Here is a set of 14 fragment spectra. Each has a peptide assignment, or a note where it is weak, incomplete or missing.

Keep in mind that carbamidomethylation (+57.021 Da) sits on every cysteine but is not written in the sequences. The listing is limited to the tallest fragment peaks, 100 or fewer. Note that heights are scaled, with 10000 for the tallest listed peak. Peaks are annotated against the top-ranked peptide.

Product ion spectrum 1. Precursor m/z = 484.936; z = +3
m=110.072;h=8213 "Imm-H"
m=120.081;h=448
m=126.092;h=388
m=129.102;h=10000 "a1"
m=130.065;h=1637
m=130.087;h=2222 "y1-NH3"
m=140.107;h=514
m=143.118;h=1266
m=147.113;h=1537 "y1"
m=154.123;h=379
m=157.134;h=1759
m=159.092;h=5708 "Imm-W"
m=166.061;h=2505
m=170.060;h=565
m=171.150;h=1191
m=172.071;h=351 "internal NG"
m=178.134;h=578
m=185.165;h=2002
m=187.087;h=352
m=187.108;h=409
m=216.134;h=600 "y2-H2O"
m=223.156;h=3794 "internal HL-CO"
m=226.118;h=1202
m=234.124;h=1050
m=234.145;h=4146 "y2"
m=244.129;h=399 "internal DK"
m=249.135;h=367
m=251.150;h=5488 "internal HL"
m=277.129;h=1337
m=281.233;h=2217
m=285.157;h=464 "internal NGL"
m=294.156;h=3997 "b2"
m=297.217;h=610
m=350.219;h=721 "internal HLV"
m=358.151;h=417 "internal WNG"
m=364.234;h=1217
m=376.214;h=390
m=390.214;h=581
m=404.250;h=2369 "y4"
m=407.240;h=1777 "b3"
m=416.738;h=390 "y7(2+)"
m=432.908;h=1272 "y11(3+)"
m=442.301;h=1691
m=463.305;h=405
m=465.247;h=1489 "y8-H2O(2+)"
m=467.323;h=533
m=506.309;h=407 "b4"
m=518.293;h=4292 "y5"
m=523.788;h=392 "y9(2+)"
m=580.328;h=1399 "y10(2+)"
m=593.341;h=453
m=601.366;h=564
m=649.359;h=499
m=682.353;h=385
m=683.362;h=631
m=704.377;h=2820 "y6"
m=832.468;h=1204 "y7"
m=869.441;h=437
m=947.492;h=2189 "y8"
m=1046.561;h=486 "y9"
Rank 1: (+43.01)-IHLVDKWNGLSK
Chance of being right: 0.70
Could also be: none
Precursor neutral mass: 1451.786 Da

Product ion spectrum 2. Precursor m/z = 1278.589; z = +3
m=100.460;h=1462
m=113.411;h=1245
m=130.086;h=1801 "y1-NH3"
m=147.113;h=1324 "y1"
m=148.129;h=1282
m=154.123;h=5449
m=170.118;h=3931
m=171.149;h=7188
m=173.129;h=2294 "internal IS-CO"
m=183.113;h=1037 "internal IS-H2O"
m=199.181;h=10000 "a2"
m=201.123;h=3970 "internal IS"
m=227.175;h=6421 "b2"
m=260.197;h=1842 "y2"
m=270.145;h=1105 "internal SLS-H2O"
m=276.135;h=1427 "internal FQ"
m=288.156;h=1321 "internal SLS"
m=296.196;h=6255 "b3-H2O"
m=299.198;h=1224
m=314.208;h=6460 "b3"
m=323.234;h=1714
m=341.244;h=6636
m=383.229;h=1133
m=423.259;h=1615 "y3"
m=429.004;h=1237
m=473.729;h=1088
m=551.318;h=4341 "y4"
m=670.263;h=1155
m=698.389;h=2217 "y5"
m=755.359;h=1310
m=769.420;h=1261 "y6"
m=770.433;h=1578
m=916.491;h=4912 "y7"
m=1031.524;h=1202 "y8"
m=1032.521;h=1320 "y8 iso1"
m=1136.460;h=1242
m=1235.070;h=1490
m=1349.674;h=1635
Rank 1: LISLSEQNLVDCSHAQGNQGCN(+0.98)GGLM(+15.99)DFAFQYIK at M+2
Chance of being right: 0.50
Could also be: LISLSEQNLVDCSHAQGN(+0.98)QGCNGGLM(+15.99)DFAFQYIK at M+2 - 0.10; LISLSEQN(+0.98)LVDCSHAQGNQGCNGGLM(+15.99)DFAFQYIK at M+2 - 0.10; LISLSEQNLVDCSHAQGNQGCNGGLM(+15.99)DFAFQYIK at M+3 - 0.05
Precursor neutral mass: 3832.745 Da (M+2 peak)

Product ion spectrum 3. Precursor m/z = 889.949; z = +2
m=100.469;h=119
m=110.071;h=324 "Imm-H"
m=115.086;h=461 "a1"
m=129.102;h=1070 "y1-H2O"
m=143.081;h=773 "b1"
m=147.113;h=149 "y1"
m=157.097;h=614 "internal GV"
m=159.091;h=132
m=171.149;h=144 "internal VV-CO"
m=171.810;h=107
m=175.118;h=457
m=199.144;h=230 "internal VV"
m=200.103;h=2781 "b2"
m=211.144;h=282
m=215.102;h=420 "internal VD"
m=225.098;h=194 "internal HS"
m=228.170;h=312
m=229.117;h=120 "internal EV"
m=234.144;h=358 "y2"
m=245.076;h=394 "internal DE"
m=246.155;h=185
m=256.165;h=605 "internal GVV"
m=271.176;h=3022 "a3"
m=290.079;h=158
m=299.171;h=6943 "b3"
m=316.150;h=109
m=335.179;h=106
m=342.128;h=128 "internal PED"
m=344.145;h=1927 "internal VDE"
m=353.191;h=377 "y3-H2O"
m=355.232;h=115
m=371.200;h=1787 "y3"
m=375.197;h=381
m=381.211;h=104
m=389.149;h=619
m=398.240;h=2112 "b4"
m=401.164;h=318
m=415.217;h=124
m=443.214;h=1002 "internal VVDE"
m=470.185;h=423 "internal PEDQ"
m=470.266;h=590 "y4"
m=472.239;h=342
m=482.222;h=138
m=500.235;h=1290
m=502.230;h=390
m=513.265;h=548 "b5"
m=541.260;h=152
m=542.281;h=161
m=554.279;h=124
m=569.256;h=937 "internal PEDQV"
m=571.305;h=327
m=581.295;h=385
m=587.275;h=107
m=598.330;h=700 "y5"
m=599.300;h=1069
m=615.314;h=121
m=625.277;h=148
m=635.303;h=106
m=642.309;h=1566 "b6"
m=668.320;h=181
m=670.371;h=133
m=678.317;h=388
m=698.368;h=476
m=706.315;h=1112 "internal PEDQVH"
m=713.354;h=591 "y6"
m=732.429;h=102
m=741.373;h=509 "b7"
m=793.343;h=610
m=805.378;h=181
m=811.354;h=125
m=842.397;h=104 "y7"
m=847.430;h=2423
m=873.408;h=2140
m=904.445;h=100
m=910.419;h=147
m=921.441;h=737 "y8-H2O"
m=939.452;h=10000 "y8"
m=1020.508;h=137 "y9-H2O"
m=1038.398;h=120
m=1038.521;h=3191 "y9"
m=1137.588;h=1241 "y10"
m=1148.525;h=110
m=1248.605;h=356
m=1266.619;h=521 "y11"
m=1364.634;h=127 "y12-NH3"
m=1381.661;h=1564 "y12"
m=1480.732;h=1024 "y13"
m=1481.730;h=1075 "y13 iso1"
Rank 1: (+43.01)-VGVVDEVVPEDQVHSK
Chance of being right: 0.90
Could also be: none
PTMs: carbamylation on the N-terminus
Theoretical neutral mass: 1777.8846 Da
Matched intensity: 77%
Backbone bonds with an ion: 15 of 15
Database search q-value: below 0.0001
Precursor neutral mass: 1777.883 Da
Order not fixed by the main ion series: none

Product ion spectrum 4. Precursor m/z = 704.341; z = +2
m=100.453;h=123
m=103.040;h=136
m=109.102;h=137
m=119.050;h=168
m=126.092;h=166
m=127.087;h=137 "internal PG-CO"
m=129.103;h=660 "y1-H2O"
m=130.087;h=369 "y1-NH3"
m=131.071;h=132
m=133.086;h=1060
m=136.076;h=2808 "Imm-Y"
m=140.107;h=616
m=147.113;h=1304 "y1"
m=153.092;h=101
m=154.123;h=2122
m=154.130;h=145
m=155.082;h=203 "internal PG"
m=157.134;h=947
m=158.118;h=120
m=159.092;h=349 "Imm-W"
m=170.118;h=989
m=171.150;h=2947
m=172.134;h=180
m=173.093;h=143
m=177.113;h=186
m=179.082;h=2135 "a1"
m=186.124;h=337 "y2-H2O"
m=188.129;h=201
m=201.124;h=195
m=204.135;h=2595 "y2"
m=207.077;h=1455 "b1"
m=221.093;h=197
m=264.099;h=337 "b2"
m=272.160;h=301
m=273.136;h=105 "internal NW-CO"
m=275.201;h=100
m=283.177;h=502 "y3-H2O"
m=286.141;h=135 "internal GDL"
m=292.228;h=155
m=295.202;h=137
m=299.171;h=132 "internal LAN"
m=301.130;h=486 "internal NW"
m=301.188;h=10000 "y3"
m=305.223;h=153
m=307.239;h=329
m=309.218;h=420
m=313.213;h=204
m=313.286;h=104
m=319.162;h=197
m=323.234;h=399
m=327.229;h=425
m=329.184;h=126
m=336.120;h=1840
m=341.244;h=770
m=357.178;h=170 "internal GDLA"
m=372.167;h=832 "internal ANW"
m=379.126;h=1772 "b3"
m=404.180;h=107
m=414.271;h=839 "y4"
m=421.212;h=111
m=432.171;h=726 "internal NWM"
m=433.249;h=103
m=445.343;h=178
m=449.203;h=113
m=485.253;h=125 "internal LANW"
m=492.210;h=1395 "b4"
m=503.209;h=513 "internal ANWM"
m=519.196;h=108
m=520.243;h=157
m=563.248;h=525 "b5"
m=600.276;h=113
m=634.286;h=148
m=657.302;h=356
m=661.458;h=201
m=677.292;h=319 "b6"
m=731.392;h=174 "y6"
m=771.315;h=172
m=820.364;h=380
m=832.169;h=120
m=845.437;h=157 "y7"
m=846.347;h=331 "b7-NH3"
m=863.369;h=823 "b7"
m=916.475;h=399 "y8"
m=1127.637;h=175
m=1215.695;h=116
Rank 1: (+43.01)-YGDLANWMIPGK
Chance of being right: 0.90
Could also be: none
PTMs: carbamylation on the N-terminus
Theoretical neutral mass: 1406.6653 Da
Matched intensity: 63%
Backbone bonds with an ion: 11 of 11
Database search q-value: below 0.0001
Precursor neutral mass: 1406.667 Da
Order not fixed by the main ion series: none

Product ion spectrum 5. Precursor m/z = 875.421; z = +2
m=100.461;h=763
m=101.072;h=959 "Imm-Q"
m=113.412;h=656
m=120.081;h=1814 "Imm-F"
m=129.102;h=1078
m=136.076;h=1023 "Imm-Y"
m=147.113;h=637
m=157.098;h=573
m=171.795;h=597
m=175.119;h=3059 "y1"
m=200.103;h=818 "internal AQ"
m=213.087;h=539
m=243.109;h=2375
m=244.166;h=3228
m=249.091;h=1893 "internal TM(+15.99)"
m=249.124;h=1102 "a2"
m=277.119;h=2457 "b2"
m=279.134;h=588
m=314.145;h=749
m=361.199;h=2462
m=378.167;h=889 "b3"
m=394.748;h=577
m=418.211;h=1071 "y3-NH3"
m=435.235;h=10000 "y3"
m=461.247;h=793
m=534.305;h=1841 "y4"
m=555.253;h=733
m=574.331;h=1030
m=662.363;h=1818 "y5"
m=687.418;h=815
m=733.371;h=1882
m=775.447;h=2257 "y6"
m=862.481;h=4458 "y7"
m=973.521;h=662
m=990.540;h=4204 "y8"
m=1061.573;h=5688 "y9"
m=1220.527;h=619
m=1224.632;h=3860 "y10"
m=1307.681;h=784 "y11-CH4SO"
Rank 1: FETM(+15.99)YAQSLQVPYR at M+1
Chance of being right: 0.99
Could also be: none
PTMs: oxidation on M4
Theoretical neutral mass: 1747.8240 Da
Matched intensity: 70%
Backbone bonds with an ion: 11 of 13
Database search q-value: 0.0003
Precursor neutral mass: 1748.827 Da (M+1 peak)
Order not fixed by the main ion series: F1-E2, P12-Y13

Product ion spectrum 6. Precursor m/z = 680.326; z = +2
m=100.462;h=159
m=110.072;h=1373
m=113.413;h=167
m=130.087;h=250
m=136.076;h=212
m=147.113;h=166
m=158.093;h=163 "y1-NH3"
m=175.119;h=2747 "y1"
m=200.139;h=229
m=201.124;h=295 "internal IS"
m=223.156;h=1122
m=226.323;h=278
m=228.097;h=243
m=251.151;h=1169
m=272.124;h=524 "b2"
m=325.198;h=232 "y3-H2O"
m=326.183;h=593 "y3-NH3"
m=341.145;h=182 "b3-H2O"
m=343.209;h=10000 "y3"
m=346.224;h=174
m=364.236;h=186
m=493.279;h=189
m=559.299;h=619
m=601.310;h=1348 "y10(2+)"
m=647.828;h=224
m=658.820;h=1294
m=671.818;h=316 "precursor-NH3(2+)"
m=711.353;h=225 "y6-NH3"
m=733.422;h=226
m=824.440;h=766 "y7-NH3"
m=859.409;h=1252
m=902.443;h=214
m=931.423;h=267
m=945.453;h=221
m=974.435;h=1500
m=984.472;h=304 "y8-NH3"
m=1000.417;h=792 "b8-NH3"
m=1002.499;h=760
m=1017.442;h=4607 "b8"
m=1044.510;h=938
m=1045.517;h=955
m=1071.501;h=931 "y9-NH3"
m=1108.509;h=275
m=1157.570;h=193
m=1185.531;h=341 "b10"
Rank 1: (+43.01)-DISCLNRDPAR
Chance of being right: 0.40
Could also be: none
Precursor neutral mass: 1358.637 Da

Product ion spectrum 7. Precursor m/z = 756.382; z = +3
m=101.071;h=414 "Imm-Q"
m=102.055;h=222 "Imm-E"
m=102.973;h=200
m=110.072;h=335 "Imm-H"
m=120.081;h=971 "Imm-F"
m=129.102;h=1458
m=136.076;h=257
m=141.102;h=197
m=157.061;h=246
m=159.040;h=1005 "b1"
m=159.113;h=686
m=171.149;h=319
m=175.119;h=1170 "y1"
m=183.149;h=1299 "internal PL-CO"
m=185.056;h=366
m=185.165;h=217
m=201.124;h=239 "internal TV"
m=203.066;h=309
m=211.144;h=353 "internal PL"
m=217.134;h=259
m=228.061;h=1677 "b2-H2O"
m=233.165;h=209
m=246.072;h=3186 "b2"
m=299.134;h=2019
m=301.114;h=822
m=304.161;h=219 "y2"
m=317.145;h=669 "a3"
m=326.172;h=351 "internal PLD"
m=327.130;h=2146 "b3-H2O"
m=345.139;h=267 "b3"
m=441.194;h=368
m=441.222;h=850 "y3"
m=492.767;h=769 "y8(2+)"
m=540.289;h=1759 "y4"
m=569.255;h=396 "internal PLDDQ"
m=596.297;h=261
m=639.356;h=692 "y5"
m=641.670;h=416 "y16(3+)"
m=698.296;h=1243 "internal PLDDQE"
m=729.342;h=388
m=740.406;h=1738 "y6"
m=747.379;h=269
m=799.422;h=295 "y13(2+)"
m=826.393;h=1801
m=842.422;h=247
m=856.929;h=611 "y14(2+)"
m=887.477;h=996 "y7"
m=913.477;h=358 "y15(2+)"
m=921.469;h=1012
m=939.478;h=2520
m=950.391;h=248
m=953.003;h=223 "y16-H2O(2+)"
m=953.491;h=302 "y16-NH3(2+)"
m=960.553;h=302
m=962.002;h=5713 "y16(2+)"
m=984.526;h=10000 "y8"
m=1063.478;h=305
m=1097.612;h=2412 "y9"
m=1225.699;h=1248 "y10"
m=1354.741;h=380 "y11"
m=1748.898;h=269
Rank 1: (+43.01)-DSVPLDDQEKLPFTVVHER
Chance of being right: 0.90
Could also be: none
PTMs: carbamylation on the N-terminus
Theoretical neutral mass: 2266.1230 Da
Matched intensity: 74%
Backbone bonds with an ion: 17 of 18
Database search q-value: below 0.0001
Precursor neutral mass: 2266.124 Da
Order not fixed by the main ion series: D7-Q8

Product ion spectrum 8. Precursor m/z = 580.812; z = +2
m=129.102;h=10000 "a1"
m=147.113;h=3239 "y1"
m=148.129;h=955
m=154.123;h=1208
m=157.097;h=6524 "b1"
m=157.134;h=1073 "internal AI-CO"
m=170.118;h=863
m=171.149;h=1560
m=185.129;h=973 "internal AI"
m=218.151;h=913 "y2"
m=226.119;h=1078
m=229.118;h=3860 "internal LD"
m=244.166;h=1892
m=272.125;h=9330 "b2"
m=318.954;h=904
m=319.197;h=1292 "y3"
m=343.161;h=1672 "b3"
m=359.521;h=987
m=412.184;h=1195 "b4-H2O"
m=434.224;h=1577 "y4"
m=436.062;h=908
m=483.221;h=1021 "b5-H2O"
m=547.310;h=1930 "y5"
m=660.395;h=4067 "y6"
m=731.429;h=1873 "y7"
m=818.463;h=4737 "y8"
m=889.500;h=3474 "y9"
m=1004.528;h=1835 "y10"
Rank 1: (+43.01)-LDASAILDTAK
Chance of being right: 0.90
Could also be: none
PTMs: carbamylation on the N-terminus
Theoretical neutral mass: 1159.6085 Da
Matched intensity: 85%
Backbone bonds with an ion: 10 of 10
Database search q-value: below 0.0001
Precursor neutral mass: 1159.609 Da
Order not fixed by the main ion series: none

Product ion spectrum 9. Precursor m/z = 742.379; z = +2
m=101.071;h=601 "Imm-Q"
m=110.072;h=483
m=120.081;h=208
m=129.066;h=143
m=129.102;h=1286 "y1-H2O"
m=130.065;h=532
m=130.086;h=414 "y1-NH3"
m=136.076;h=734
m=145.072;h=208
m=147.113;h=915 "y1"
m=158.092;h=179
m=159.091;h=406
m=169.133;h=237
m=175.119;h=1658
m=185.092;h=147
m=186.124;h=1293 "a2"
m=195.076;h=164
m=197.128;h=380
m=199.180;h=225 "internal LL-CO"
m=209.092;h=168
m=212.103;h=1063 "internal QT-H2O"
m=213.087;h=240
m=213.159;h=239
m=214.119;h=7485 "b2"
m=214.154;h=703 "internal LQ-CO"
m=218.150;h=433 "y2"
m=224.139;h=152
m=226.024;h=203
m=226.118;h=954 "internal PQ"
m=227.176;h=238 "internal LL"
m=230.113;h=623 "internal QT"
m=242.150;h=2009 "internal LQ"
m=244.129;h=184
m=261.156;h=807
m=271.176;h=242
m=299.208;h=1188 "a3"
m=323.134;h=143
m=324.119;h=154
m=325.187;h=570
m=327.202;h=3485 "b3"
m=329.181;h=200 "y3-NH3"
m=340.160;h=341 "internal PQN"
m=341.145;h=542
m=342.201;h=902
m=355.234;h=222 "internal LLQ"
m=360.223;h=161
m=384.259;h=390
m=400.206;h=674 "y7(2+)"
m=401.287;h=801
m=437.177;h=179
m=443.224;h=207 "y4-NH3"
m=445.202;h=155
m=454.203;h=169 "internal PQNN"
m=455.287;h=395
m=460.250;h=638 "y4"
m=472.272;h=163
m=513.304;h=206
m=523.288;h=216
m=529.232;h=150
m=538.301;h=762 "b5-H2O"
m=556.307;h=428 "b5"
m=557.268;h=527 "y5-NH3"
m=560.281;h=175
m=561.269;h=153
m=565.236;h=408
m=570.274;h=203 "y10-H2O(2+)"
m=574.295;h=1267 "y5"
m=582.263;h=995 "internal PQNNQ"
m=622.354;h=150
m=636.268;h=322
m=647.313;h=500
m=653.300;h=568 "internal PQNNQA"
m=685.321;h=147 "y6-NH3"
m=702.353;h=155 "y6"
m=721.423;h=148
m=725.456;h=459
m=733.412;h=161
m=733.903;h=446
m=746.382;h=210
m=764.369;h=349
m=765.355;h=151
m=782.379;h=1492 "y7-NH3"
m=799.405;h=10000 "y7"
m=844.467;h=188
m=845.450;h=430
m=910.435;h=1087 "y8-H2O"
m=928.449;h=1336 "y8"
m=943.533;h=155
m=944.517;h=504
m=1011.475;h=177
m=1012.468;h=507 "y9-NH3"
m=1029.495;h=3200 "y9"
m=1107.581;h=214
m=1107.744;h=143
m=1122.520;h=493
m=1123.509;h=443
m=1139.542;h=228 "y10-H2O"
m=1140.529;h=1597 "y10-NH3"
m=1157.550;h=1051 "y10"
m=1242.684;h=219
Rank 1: (+43.01)-GLLQTEPQNNQAK
Chance of being right: 0.90
Could also be: none
PTMs: carbamylation on the N-terminus
Theoretical neutral mass: 1482.7427 Da
Matched intensity: 72%
Backbone bonds with an ion: 10 of 12
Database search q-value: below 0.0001
Precursor neutral mass: 1482.743 Da
Order not fixed by the main ion series: G1-L2, N10-Q11

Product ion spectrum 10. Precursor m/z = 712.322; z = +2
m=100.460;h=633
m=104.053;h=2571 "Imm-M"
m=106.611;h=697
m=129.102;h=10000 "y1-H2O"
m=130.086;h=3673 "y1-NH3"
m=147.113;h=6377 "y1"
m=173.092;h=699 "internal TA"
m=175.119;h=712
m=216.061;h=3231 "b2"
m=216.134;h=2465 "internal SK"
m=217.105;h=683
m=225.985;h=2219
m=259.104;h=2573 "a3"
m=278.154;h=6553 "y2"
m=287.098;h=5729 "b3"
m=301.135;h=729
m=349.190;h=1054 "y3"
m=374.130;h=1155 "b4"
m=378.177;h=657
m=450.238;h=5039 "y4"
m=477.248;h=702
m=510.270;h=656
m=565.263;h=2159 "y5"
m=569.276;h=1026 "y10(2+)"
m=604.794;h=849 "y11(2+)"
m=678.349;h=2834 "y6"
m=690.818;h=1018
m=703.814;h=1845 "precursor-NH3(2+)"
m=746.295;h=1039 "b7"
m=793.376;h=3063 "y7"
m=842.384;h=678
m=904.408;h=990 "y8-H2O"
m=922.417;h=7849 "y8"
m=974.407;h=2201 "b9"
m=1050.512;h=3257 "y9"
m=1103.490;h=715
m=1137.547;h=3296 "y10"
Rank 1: (+43.01)-GDASKEDIDTAMK
Chance of being right: 0.90
Could also be: none
PTMs: carbamylation on the N-terminus
Theoretical neutral mass: 1422.6297 Da
Matched intensity: 89%
Backbone bonds with an ion: 11 of 12
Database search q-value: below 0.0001
Precursor neutral mass: 1422.629 Da
Order not fixed by the main ion series: G1-D2

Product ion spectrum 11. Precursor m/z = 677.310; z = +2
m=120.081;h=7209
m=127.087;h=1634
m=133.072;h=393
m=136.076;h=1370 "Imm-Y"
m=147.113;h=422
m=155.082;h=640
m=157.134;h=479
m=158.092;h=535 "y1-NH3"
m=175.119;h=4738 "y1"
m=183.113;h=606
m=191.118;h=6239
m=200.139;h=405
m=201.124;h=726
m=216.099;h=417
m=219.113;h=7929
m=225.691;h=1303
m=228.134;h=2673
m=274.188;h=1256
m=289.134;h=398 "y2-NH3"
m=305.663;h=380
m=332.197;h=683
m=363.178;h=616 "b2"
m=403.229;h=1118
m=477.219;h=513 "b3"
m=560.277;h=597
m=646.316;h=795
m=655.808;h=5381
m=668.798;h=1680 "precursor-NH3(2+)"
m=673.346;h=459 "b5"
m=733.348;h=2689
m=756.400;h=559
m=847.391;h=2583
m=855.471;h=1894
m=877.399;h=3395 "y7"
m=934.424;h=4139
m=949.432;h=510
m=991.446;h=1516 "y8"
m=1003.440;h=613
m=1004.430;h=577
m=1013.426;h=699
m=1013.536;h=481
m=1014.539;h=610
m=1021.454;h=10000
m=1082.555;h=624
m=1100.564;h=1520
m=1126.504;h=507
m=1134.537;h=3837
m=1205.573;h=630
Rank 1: (+43.01)-YRNPVSQCMR
Chance of being right: 0.35
Could also be: none
Precursor neutral mass: 1352.605 Da

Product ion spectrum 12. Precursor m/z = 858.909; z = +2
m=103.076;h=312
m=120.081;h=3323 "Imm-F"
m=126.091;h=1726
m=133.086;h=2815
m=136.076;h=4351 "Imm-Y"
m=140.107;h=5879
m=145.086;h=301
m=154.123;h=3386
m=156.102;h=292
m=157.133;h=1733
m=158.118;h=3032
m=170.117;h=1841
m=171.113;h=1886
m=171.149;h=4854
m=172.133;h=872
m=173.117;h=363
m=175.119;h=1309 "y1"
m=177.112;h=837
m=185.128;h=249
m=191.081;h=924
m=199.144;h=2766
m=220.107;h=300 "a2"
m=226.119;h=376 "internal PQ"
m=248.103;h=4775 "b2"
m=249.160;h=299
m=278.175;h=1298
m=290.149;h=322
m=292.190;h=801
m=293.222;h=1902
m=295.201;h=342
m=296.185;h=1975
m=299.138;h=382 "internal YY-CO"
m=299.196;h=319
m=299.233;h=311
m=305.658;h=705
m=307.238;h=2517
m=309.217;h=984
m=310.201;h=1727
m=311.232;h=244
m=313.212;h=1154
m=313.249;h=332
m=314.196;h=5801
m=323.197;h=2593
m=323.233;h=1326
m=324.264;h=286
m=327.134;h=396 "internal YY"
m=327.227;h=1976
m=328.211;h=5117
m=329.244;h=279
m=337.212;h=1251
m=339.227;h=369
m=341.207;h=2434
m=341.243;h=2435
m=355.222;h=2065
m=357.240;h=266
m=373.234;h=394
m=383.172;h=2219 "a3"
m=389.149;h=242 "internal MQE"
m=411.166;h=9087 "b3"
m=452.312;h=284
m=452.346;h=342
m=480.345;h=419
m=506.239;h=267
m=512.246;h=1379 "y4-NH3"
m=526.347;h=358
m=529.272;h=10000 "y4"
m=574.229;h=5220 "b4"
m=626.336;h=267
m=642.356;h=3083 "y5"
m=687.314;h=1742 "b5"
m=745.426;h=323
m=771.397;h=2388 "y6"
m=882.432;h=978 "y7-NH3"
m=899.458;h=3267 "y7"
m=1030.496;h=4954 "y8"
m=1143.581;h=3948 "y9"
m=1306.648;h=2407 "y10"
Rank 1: (+43.01)-GFYYLMQELPQER
Chance of being right: 0.90
Could also be: none
PTMs: carbamylation on the N-terminus
Theoretical neutral mass: 1715.7977 Da
Matched intensity: 46%
Backbone bonds with an ion: 9 of 12
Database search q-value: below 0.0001
Precursor neutral mass: 1715.803 Da
Order not fixed by the main ion series: G1-F2, P10-E12

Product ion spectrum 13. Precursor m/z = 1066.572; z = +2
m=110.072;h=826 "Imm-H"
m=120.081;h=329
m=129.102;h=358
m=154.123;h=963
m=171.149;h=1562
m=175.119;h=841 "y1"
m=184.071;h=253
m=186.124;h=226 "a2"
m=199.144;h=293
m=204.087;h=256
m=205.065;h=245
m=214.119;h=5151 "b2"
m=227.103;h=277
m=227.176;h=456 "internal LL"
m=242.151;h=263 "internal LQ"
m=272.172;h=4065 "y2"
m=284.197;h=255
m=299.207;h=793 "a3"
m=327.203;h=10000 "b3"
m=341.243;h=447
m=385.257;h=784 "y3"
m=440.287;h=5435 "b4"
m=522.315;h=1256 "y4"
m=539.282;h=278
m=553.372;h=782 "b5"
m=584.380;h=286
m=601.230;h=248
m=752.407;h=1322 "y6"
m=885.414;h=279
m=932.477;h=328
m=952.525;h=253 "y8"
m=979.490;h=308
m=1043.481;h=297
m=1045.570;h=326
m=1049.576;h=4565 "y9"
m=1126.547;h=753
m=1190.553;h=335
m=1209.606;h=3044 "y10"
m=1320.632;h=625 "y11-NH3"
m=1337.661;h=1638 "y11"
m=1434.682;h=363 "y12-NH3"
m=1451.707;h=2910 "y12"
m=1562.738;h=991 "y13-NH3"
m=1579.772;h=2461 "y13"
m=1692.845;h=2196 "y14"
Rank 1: (+43.01)-AVLLLQNQCPSITEHIPR
Chance of being right: 0.90
Could also be: none
PTMs: carbamylation on the N-terminus
Theoretical neutral mass: 2131.1208 Da
Matched intensity: 86%
Backbone bonds with an ion: 14 of 17
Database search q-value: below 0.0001
Precursor neutral mass: 2131.129 Da
Order not fixed by the main ion series: A1-V2, S11-I12, T13-E14

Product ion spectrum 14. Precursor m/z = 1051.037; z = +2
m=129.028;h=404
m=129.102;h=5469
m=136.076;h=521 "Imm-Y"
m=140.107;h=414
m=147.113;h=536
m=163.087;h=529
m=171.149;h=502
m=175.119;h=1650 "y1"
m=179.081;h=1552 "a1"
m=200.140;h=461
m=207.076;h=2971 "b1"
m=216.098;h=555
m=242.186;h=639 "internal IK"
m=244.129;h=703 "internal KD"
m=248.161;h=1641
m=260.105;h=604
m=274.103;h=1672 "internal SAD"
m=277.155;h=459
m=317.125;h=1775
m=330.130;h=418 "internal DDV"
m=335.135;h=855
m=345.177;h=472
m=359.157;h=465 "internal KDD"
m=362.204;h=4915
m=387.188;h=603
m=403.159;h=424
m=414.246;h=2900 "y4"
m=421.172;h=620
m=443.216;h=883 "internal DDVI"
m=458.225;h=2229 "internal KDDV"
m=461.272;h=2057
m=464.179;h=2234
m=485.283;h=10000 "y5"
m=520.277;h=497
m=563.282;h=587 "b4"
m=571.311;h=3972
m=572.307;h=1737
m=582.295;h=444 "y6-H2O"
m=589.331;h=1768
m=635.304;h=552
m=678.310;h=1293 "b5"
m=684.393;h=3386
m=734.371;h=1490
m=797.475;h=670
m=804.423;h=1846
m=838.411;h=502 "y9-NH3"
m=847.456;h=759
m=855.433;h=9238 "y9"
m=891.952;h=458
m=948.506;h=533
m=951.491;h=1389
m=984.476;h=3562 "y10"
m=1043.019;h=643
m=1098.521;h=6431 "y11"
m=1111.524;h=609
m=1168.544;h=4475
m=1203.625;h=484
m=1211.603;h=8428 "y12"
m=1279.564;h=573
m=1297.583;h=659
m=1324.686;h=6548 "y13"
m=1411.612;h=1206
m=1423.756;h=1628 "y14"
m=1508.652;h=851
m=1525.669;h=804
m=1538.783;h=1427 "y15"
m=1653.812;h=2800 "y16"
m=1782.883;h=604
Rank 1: (+43.01)-YIKDDVILNEPSADAPAAR
Chance of being right: 0.50
Could also be: YIK(+43.01)DDVILNEPSADAPAAR - 0.40
Precursor neutral mass: 2100.059 Da

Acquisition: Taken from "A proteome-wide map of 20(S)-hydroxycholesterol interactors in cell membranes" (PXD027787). In terms of species, the sample is from Mus musculus. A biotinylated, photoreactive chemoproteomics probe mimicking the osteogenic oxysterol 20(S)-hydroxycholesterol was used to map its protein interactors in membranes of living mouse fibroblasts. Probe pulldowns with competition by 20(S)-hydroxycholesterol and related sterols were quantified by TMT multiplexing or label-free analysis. Biotinylated probe pulldowns from NIH3T3 cell lysates; on-bead reduction, alkylation and trypsin digestion; C18 stage-tip desalting; TMT6/TMT10 labelling or label-free; Orbitrap Eclipse with real-time search and Q Exactive HF. The sample: strain: NIH3T3; material: cell lysate; extract: biotinylated 20(S)-hydroxycholesterol probe pulldown. Digestion enzyme: trypsin. Fragmentation type: HCD.